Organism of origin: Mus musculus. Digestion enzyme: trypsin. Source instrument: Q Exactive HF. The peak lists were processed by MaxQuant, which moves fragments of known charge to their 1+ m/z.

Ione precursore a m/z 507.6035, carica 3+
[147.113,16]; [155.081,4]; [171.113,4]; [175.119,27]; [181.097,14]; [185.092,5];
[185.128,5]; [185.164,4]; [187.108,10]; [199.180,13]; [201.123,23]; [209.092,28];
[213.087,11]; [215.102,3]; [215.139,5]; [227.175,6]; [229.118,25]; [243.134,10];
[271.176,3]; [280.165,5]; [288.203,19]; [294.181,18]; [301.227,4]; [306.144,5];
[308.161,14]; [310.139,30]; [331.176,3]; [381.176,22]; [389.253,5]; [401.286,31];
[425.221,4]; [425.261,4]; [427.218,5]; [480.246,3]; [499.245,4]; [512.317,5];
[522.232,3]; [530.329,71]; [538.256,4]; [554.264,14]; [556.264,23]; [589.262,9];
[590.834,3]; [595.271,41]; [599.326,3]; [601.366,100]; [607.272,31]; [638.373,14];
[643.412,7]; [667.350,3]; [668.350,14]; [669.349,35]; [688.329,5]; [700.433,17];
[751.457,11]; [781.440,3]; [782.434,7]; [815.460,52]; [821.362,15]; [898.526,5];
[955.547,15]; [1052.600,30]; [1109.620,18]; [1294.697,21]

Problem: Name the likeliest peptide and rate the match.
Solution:
* EPPPDAVDVAELLR, 99%

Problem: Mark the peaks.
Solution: {"int. AV": 171.11, "y1": 175.12, "int. PD-CO": 185.09, "int. VD-CO": 187.11, "int. LL-CO": 199.18, "b2-H2O": 209.09, "int. PD": 213.09, "int. VD": 215.10, "int. EL-CO": 215.14, "int. LL": 227.18, "int. EL": 243.13, "y2-NH3": 271.18, "y2": 288.20, "b3-H2O": 306.14, "int. PPD": 310.14, "int. PPDA": 381.18, "y3": 401.29, "int. PPDAV": 480.25, "y4-H2O": 512.32, "y4": 530.33, "b6-H2O": 589.26, "int. PPDAVD": 595.27, "y11 2+": 599.33, "y5": 601.37, "b6": 607.27, "b7-H2O": 688.33, "y6": 700.43, "y7": 815.46, "b8": 821.36, "y12": 1294.70}